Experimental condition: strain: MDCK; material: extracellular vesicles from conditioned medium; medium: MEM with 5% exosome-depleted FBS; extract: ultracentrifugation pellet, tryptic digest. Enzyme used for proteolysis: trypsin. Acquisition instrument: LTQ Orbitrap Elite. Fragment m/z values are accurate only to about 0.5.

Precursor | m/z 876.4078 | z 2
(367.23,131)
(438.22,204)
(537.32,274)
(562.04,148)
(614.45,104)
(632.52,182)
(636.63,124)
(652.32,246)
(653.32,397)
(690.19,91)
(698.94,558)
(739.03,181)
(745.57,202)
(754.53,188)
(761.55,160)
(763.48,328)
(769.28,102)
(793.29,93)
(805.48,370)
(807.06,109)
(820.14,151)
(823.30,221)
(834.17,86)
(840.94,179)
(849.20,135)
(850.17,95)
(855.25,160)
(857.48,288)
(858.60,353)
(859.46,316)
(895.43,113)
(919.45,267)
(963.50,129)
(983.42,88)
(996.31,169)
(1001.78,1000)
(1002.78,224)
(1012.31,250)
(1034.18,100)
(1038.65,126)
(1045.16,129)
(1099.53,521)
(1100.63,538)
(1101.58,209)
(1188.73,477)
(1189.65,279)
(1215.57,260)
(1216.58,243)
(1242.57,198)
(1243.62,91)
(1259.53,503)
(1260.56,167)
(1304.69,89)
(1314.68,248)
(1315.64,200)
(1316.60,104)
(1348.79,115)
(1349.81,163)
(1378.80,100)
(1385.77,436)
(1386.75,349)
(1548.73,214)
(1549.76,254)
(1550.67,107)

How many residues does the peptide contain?
Peptide length = 15 residues.

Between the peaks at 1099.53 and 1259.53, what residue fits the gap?
The residue mass of cysteine (C) with carbamidomethylation is 160.03, which matches the gap of 160.00.

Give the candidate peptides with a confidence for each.
LIEHC[+57.0215]GFQDDVAYGK
Match confidence: 0.99
Not ruled out: none in contention

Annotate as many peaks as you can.
367.23 [y3], 438.22 [y4], 537.32 [y5], 652.32 [y6], 653.32 [b5], 698.94 [y12++], 763.48 [y13++], 820.14 [y14++], 857.48 [b7], 895.43 [y8], 1099.53 [y10], 1100.63 [b9], 1101.58 [b9 isotope], 1215.57 [b10], 1216.58 [b10 isotope], 1242.57 [y11-NH3], 1243.62 [y11-NH3 isotope], 1259.53 [y11], 1260.56 [y11 isotope], 1314.68 [b11], 1315.64 [b11 isotope], 1385.77 [b12], 1386.75 [b12 isotope], 1548.73 [b13], 1549.76 [b13 isotope]

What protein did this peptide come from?
Unconventional myosin-Id (MYO1D, F1PRN2), residues 662 to 676.